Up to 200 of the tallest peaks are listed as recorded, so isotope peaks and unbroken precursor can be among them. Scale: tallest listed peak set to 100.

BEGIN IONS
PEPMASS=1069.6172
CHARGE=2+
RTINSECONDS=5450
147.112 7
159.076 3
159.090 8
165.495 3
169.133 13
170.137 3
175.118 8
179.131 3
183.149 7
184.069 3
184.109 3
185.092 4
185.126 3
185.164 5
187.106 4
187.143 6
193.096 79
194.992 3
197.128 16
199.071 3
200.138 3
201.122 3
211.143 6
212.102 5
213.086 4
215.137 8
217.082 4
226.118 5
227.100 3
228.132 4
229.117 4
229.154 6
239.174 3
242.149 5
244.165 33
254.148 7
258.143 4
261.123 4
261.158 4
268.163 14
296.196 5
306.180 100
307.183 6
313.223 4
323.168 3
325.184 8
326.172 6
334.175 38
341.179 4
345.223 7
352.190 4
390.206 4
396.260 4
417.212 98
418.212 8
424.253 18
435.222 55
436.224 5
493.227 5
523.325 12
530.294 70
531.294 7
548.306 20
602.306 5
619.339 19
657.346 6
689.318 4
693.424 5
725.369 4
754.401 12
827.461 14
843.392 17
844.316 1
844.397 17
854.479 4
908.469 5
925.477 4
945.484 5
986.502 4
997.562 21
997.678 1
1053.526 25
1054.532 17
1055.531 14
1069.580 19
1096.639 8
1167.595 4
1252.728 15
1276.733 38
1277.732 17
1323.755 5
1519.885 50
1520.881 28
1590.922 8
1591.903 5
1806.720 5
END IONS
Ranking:
* [+57.0215]-YITLAPVAGVVGLGLNLADPK (75%)
* something unlisted (25%)
Identified fragments: a2+ = 306.18, b3-H2O+ = 417.21, a1+ = 193.10, b4-H2O+ = 530.29, b3+ = 435.22, y16+ = 1519.89, b2+ = 334.18, y2+ = 244.17, y16+ isotope = 1520.88, y10+ = 997.56, b4+ = 548.31, b5+ = 619.34, internal-PVAGV = 424.25, internal-PV = 197.13, y13+ = 1252.73, y8+ = 827.46, internal-APV = 268.16, internal-PV-CO = 169.13, internal-PVAGVV = 523.33, b3-H2O+ isotope = 418.21, y17+ = 1590.92, y11+ = 1096.64, internal-IT = 215.14, internal-PVAG = 325.18, b4-H2O+ isotope = 531.29, y1+ = 147.11, internal-IT-CO = 187.14, y6+ = 657.35, a2+ isotope = 307.18, b3+ isotope = 436.22, y14+ = 1323.76, internal-DP = 213.09, internal-DP-CO = 185.09, internal-LN = 228.13, y3-H2O+ = 341.18, internal-LN-CO = 200.14, internal-LA = 185.13, internal-PV-CO isotope = 170.14

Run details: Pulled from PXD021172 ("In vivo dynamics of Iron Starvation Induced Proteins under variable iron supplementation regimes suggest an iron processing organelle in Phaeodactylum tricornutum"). The material is from Phaeodactylum tricornutum. The sample: material: cells. Proteins were digested with trypsin. Recorded on Q Exactive Plus.